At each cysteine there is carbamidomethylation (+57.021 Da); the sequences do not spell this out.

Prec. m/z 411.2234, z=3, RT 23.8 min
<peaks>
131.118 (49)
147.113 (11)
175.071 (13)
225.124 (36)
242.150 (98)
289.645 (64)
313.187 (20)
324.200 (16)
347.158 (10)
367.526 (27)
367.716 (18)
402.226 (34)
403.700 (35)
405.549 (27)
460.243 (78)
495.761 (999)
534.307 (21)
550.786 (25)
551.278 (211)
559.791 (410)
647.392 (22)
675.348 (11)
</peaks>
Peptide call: IQAIIDSCRR - 99%
Theoretical neutral mass: 1230.6503 Da
Precursor mass error: -1.6 ppm
Bond coverage: 6 of 9
Order not fixed by the main ion series: S7-R10
Annotation: b2-NH3+ 225.124; b2+ 242.150; y4++ 289.645; b3+ 313.187; y5++ 347.158; y6++ 403.700; precursor-NH3+++ 405.549; y7++ 460.243; y8++ 495.761; y9-H2O++ 550.786; y9-NH3++ 551.278; y9++ 559.791

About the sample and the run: Sample conditions: run type: standard. Acquired with HCD fragmentation. The peptides are synthetic standards.